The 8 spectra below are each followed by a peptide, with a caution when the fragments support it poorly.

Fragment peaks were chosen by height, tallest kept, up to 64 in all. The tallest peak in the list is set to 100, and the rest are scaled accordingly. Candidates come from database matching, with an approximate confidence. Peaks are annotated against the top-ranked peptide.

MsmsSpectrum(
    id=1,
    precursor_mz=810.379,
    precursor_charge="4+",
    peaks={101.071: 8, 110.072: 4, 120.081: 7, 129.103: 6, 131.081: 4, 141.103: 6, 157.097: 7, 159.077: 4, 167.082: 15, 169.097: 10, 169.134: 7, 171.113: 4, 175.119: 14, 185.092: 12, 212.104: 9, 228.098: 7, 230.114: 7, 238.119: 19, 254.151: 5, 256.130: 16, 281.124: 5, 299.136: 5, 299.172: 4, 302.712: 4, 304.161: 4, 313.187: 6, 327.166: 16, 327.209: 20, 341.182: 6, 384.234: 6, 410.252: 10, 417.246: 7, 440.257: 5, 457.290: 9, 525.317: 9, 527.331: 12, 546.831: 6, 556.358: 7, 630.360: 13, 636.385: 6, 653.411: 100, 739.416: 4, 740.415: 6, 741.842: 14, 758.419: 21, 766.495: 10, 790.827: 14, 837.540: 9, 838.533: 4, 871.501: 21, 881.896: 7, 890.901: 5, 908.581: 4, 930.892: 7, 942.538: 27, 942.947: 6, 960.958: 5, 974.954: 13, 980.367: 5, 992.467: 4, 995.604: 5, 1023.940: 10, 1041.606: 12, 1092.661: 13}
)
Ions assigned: 457.290 is y4 | 556.358 is y5 +V | 653.411 is y6 +P | 327.209 is y6++ | 766.495 is y7 +L | 837.540 is y8 +A | 995.604 is y10 +SA | 1092.661 is y11 +P | 546.831 is y11++ | 129.103 is y1-H2O | 636.385 is y6-NH3 | 790.827 is b14-H3PO4++ | 980.367 is b17-NH3++ | 1023.940 is b19-H3PO4++ | 212.104 is SAA-H2O internal | 230.114 is SAA internal | 238.119 is SPA-H2O internal | 254.151 is PVG internal | 256.130 is SPA internal | 281.124 is PNS-H2O internal | 299.136 is PNS internal | 327.166 is APSA internal | 341.182 is GSVP internal | 410.252 is PVGR internal
Proposed peptide: NS[+79.9663]M[+15.9949]RPATES[+79.9663]REGSVPNSPAPSAALPVGRPK at M+2, unlikely / NS[+79.9663]M[+15.9949]RPATESREGS[+79.9663]VPNSPAPSAALPVGRPK at M+2, unlikely / NS[+79.9663]M[+15.9949]RPAT[+79.9663]ESREGSVPNSPAPSAALPVGRPK at M+2, unlikely / NSM[+15.9949]RPATES[+79.9663]REGS[+79.9663]VPNSPAPSAALPVGRPK at M+2, unlikely
The doubt is over which residue is modified.
Measured neutral mass: 3237.487 Da (M+2 peak)

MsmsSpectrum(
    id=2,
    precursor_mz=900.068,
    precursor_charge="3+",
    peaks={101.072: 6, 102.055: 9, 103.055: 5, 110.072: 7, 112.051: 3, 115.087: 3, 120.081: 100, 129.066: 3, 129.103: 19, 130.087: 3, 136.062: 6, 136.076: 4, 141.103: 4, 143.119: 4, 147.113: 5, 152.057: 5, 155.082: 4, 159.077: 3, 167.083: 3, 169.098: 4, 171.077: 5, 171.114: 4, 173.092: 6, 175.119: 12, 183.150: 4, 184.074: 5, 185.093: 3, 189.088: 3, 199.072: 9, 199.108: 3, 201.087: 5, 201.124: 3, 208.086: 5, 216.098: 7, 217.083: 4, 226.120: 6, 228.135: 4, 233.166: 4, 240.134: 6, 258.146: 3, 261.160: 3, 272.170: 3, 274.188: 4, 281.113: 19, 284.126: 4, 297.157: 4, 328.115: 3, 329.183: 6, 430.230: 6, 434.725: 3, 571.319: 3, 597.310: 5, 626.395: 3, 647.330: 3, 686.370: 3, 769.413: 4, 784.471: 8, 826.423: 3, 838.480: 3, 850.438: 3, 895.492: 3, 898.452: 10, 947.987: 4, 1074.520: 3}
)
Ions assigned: 175.119 is y1 +R | 274.188 is y2 +V | 597.310 is y5 +GHE | 434.725 is y7++ +RD | 826.423 is y14++ | 898.452 is y16++ +GS | 947.987 is y17++ +V | 217.083 is b2 +ES | 850.438 is y7-H2O | 199.072 is b2-H2O | 328.115 is b3-H2O | 102.055 is a1 | 189.088 is a2 | 110.072 is H immonium
Proposed peptide: ESES[+79.9663]SSDVGSDEIVIVDRDGHEVR at M+2, possible / ESESS[+79.9663]SDVGSDEIVIVDRDGHEVR at M+2, unlikely / ESESSS[+79.9663]DVGSDEIVIVDRDGHEVR at M+2, unlikely / ES[+79.9663]ESSSDVGSDEIVIVDRDGHEVR at M+2, unlikely
The doubt is over which residue is modified.
Source protein: BAG domain-containing protein (NCU01220, Q1K829)
Measured neutral mass: 2697.182 Da (M+2 peak)

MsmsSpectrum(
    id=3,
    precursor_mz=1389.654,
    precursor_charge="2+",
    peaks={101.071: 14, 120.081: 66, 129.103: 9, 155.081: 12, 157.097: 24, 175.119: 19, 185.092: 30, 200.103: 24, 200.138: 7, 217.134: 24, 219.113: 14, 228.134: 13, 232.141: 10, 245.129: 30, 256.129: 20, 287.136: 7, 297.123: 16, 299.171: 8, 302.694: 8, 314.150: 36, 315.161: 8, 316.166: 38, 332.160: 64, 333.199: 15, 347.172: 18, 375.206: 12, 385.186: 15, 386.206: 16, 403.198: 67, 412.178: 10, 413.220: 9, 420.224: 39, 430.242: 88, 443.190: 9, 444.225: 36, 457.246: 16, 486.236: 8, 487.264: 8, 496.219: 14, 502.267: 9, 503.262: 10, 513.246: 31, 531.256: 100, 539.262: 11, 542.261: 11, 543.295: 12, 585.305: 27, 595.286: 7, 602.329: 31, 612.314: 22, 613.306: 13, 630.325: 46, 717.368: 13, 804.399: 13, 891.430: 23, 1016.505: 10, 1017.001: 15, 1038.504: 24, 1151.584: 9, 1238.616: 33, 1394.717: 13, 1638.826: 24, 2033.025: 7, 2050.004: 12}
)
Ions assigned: 175.119 is y1 +R | 232.141 is y2 +G | 430.242 is y4 +PT | 717.368 is y6 +WT | 804.399 is y7 +S | 891.430 is y8 +S | 1038.504 is y9 +F | 1151.584 is y10 +I | 1238.616 is y11 +S | 1394.717 is y13 +GV | 1638.826 is y15 +PF | 185.092 is b2 +SP | 332.160 is b3 +F | 403.198 is b4 +A | 531.256 is b5 +Q | 630.325 is b6 +V | 2050.004 is y20-H3PO4 | 314.150 is b3-H2O | 385.186 is b4-H2O | 513.246 is b5-H2O | 612.314 is b6-H2O | 157.097 is a2 | 503.262 is a5 | 602.329 is a6 | 155.081 is PG internal | 200.103 is AQ internal | 200.138 is QV-CO internal | 217.134 is PF-CO internal | 219.113 is FA internal | 228.134 is QV internal | 245.129 is PF internal | 256.129 is PGT internal | 299.171 is AQV internal | 316.166 is PFA internal | 347.172 is FAQ internal | 444.225 is PFAQ internal | 486.236 is WTPT internal | 543.295 is PFAQV internal | 101.071 is Q immonium | 120.081 is F immonium
Proposed peptide: SPFAQVPGTSS[+79.9663]PFGVSIFSSWTPTGR at M+1, likely / SPFAQVPGTS[+79.9663]SPFGVSIFSSWTPTGR at M+1, unlikely / SPFAQVPGT[+79.9663]SSPFGVSIFSSWTPTGR at M+1, unlikely
The doubt is over which residue is modified.
Source protein: RNA binding protein Jsn1 (NCU06199, Q7SBC4)
Measured neutral mass: 2777.293 Da (M+1 peak)

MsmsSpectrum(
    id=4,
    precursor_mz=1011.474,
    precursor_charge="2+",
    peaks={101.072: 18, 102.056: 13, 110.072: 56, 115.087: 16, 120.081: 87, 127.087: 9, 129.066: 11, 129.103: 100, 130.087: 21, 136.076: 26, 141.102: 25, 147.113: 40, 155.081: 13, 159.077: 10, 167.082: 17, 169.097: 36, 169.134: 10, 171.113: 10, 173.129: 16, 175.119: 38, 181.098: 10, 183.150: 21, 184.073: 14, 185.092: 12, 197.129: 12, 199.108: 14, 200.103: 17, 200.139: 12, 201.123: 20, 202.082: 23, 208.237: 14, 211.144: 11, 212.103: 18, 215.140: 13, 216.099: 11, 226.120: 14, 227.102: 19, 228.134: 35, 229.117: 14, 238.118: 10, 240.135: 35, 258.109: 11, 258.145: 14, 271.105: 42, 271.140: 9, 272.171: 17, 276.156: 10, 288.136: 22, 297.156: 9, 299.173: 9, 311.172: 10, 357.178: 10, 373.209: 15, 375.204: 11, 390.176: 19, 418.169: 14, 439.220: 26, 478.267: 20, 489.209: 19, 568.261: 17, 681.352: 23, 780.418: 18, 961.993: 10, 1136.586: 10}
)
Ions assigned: 147.113 is y1 +K | 276.156 is y2 +E | 439.220 is y3 +Y | 568.261 is y4 +E | 681.352 is y5 +L | 780.418 is y6 +V | 1136.586 is y9 +EQV | 129.103 is y1-H2O | 130.087 is y1-NH3 | 258.145 is y2-H2O | 184.073 is b2-H3PO4 | 271.105 is b3-H3PO4 | 418.169 is b4-H3PO4 | 489.209 is b5-H3PO4 | 271.140 is AQA internal | 299.173 is QAV internal | 357.178 is VEQ internal | 101.072 is Q immonium | 102.056 is E immonium | 120.081 is F immonium | 136.076 is Y immonium
Proposed peptide: S[+79.9663]NSFAQAVEQVVLEYEK at M+1, possible / SNS[+79.9663]FAQAVEQVVLEYEK at M+1, possible
The doubt is over which residue is modified.
Source protein: Kinesin (NCU06832, V5IR03)
Measured neutral mass: 2020.933 Da (M+1 peak)

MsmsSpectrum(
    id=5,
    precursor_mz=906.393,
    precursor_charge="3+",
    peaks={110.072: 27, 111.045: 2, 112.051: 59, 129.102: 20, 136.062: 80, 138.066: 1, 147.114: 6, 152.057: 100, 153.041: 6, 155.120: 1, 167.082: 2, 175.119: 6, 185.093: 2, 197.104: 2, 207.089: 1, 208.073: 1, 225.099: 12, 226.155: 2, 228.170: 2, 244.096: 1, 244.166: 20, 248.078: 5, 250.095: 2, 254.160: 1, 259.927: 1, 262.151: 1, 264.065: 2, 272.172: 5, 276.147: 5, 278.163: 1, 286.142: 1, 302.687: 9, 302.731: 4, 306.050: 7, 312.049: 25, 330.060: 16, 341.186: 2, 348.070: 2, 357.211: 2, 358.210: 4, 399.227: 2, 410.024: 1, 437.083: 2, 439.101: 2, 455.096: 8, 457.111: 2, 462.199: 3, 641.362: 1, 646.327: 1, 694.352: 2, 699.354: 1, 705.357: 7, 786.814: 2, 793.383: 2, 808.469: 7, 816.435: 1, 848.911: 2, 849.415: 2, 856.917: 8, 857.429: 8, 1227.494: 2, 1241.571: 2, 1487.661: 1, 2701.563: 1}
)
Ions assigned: 147.114 is y1 +K | 244.166 is y2 +P | 358.210 is y3 +N | 705.357 is y6 +PSY | 225.099 is b2 +HS | 129.102 is y1-H2O | 226.155 is y2-H2O | 341.186 is y3-NH3 | 207.089 is b2-H2O | 197.104 is a2 | 110.072 is H immonium
Proposed peptide: HSVTAPSRTSNGYDS[+79.9663]ANGEPSYNPK at M+1, unlikely / HSVTAPSRTSNGY[+79.9663]DSANGEPSYNPK at M+1, unlikely / HSVT[+79.9663]APSRTSNGYDSANGEPSYNPK at M+1, unlikely
The doubt is over which residue is modified.
Measured neutral mass: 2716.157 Da (M+1 peak)

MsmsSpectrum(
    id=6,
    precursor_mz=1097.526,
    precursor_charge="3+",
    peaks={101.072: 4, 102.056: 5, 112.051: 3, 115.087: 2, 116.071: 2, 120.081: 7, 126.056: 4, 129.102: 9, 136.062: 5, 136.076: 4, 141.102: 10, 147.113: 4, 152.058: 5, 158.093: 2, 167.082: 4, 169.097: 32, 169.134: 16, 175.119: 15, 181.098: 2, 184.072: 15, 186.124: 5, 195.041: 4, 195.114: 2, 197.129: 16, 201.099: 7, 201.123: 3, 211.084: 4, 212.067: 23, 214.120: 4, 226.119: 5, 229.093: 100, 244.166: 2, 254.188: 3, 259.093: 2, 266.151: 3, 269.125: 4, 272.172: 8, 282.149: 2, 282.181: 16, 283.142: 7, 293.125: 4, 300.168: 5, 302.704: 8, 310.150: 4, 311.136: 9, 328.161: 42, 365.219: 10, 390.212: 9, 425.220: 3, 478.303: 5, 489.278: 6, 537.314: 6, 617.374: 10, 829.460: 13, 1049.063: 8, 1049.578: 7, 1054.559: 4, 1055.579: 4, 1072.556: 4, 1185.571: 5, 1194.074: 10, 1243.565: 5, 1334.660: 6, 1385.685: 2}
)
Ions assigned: 175.119 is y1 +R | 390.212 is y3 +SQ | 489.278 is y4 +V | 617.374 is y5 +K | 829.460 is y7 +PD | 229.093 is b2 +NN | 328.161 is b3 +V | 425.220 is b4 +P | 158.093 is y1-NH3 | 1385.685 is y13-H3PO4 | 1194.074 is y23-H3PO4++ | 1334.660 is y26-H3PO4++ | 211.084 is b2-H2O | 212.067 is b2-NH3 | 310.150 is b3-H2O | 311.136 is b3-NH3 | 201.099 is a2 | 300.168 is a3 | 141.102 is PA-CO internal | 169.097 is PA internal | 169.134 is VP-CO internal | 186.124 is NV-CO internal | 197.129 is VP internal | 214.120 is NV internal | 282.181 is PAI internal | 283.142 is PAN internal | 365.219 is PVPA internal | 478.303 is PVPAI internal | 101.072 is Q immonium | 120.081 is F immonium
Proposed peptide: NNVPVPAIPANFQQSSAASSNQAS[+79.9663]PDKVSQR at M+1, likely / NNVPVPAIPANFQQSSAASS[+79.9663]NQASPDKVSQR at M+1, unlikely / NNVPVPAIPANFQQSSAAS[+79.9663]SNQASPDKVSQR at M+1, unlikely
The doubt is over which residue is modified.
Source protein: IDC1 protein (ham-5, V5IN79)
Measured neutral mass: 3289.556 Da (M+1 peak)

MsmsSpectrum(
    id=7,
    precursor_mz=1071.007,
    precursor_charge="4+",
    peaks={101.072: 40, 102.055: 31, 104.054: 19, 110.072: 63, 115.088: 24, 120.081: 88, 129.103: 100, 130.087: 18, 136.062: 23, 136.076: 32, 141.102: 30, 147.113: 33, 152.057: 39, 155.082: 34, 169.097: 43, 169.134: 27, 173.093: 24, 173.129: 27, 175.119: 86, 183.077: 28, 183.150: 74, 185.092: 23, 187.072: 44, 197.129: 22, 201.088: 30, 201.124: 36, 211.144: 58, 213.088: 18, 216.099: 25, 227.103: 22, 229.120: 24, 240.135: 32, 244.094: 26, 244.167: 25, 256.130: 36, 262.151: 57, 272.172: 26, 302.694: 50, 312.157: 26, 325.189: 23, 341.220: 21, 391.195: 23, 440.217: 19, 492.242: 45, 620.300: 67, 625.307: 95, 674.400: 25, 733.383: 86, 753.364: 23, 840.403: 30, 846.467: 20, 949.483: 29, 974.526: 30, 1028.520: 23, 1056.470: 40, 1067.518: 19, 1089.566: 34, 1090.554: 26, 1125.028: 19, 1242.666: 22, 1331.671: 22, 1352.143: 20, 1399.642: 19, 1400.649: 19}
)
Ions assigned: 175.119 is y1 +R | 625.307 is y5 | 753.364 is y6 +Q | 840.403 is y7 +S | 1056.470 is y9 +SE | 1399.642 is y12 +SQQ | 256.130 is b3 +TGP | 101.072 is Q immonium | 102.055 is E immonium | 110.072 is H immonium | 136.076 is Y immonium | 1400.649 is y12 M+1
Proposed peptide: TGPLNDT[+79.9663]PTAPLGHHYGQSSSSIPIISASQQSESQPSHER at M+2, unlikely / TGPLNDTPT[+79.9663]APLGHHYGQSSSSIPIISASQQSESQPSHER at M+2, unlikely
The doubt is over which residue is modified.
Measured neutral mass: 4279.999 Da (M+2 peak)

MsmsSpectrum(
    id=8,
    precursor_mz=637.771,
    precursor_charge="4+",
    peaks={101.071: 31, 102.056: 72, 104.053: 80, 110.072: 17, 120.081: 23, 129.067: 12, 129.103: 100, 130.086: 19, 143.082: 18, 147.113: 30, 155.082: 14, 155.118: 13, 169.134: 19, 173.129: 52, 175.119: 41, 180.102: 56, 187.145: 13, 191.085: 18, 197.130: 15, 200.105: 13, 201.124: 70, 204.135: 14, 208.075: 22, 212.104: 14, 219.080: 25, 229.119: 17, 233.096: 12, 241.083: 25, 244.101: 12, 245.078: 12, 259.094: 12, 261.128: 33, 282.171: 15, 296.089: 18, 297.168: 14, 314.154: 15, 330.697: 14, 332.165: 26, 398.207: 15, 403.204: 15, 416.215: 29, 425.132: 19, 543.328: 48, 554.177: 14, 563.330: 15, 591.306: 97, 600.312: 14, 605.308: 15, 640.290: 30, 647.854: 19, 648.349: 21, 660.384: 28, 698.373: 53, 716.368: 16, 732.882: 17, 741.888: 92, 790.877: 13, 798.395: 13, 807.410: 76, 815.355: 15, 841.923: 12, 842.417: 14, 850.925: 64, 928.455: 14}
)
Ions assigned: 147.113 is y1 +K | 543.328 is y5 | 416.215 is y11+++ | 261.128 is b2 +LM[+15.9949] | 332.165 is b3 +A | 403.204 is b4 +A | 129.103 is y1-H2O | 130.086 is y1-NH3 | 197.130 is b2-CH4SO | 314.154 is b3-H2O | 101.071 is Q immonium | 102.056 is E immonium | 104.053 is M immonium
Proposed peptide: LM[+15.9949]AATQEES[+79.9663]DEEMEDAKPNGKK at M+1, likely / LM[+15.9949]AAT[+79.9663]QEESDEEMEDAKPNGKK at M+1, unlikely
The doubt is over which residue is modified.
Measured neutral mass: 2547.055 Da (M+1 peak)

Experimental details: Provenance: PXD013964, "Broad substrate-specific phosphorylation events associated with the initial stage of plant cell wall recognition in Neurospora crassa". The origin of the sample is Neurospora crassa. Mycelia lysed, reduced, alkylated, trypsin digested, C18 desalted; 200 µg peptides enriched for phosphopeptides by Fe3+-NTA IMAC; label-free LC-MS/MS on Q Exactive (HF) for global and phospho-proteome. Proteolytic enzyme: trypsin.